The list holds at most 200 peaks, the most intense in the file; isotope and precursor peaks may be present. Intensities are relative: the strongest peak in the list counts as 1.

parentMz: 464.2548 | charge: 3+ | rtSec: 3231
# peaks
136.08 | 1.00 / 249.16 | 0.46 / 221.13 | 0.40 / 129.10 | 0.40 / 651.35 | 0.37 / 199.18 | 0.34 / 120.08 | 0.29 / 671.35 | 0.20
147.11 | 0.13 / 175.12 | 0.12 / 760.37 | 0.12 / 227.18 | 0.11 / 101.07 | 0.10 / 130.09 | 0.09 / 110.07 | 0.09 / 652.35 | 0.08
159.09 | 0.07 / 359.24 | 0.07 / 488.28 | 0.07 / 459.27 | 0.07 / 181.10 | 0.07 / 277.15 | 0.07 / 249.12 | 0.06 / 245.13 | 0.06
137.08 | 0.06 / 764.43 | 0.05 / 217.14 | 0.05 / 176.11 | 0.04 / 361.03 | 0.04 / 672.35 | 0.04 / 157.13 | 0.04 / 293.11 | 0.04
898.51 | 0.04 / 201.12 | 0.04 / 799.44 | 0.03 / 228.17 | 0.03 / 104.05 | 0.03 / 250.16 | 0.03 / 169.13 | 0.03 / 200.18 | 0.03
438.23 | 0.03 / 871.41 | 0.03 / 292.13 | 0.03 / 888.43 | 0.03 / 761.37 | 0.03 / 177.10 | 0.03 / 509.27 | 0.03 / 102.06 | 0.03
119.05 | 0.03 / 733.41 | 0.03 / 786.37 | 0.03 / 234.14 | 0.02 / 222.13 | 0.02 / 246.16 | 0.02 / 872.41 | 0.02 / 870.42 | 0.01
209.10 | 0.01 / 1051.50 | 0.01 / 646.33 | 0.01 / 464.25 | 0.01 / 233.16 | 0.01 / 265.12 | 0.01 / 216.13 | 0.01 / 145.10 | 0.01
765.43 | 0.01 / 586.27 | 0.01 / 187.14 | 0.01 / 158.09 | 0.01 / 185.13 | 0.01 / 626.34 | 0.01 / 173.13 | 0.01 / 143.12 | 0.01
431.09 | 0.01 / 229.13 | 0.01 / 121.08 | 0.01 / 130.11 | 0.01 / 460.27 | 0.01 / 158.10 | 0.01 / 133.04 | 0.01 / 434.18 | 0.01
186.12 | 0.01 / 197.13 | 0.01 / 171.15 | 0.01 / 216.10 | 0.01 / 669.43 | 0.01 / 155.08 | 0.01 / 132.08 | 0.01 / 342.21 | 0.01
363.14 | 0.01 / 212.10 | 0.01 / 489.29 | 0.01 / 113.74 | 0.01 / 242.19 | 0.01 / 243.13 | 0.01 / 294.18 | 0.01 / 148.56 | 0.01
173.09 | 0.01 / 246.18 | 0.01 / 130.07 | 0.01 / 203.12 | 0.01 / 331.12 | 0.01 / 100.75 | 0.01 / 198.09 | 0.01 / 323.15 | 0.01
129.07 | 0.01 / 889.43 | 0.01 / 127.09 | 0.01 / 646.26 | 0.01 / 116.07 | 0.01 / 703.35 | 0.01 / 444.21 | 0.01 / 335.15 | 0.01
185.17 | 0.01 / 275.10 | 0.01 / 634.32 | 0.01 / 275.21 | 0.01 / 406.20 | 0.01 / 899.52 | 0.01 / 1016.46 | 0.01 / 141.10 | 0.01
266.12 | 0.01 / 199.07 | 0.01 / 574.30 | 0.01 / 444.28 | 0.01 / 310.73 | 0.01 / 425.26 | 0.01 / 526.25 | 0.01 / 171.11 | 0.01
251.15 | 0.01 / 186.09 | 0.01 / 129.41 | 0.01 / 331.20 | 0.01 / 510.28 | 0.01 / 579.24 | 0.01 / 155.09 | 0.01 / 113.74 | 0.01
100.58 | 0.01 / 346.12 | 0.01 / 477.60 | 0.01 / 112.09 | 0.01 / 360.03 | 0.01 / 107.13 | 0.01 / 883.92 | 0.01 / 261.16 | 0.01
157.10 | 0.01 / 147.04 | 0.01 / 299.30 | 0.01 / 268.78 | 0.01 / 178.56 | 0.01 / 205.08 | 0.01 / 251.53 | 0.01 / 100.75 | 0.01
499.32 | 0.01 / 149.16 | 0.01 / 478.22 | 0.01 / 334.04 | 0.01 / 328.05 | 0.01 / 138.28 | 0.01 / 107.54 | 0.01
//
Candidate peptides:
* LLIYQGGHASGFK 99%
Mods: none
Theoretical neutral mass: 1389.7405 Da
Error: +1.5 ppm
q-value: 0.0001
Precursor neutral mass: 1389.743 Da
Interpreted peaks:
imm(Y): 136.08
y1-H2O: 129.10
a2: 199.18
imm(F): 120.08
y1: 147.11
y8: 760.37
b2: 227.18
imm(Q): 101.07
y1-NH3: 130.09
imm(H): 110.07
y2-NH3: 277.15
imm(Y) isotope: 137.08
y3++: 176.11
a2 isotope: 200.18
y4: 438.23
y9-NH3: 871.41
int(YQ): 292.13
y9: 888.43
y8 isotope: 761.37
y5: 509.27
y9-NH3 isotope: 872.41
y9-H2O: 870.42
int(HA): 209.10
y10: 1051.50
y6: 646.33
int(QG-CO): 158.09
imm(F) isotope: 121.08
int(ASG): 216.10
y2: 294.18
int(ASG-H2O): 198.09
int(GGHA): 323.15
y9 isotope: 889.43
y7: 703.35
int(GHA): 266.12
y10++: 526.25
int(QG): 186.09
y5 isotope: 510.28

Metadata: Digest: trypsin. Instrument for these spectra: Q Exactive.